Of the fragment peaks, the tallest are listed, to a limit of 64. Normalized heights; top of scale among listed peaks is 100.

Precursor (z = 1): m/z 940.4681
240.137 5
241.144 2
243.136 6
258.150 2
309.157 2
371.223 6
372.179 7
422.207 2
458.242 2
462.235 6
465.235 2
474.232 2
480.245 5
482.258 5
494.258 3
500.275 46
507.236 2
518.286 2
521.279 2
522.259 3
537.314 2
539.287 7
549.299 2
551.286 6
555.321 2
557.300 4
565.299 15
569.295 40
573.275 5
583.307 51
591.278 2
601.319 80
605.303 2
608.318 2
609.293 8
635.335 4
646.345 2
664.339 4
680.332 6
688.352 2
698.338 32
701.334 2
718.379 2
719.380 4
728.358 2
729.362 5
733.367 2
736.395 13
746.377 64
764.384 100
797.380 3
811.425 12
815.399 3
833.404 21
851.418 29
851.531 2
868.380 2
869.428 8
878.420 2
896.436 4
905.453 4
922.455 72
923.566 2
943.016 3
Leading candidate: ELEKTYSA
How sure: 0.99
Matched intensity: 81%; Bonds covered: 7 of 7; From protein: Prelamin-A/C (LMNA, P02545); Taxon: Homo sapiens; Precursor neutral mass: 939.461 Da
Fragment annotation: y5 at 569.295 | y6 at 698.338 | y7 at 811.425 | b2 at 243.136 | b3 at 372.179 | b4 at 500.275 | b5 at 601.319 | b6 at 764.384 | b7 at 851.418 | y5-H2O at 551.286 | y6-H2O at 680.332 | b4-H2O at 482.258 | b5-H2O at 583.307 | b6-H2O at 746.377 | b7-H2O at 833.404 | a6 at 736.395 | precursor-H2O at 922.455 | int. EK-H2O at 240.137 | int. EK at 258.150 | int. KTYS at 480.245 | int. EKTY at 522.259 | int. EK-H2O isotope at 241.144

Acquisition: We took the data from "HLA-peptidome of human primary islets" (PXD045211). This sample is of Homo sapiens origin. Conditions of this sample: material: pancreatic islets; clinical group: non-diabetic donor; treatment: none (untreated); extract: HLA class I-bound peptides (W6/32 immunoprecipitation). These are peptides measured without any protease digest. Instrument | timsTOF SCP.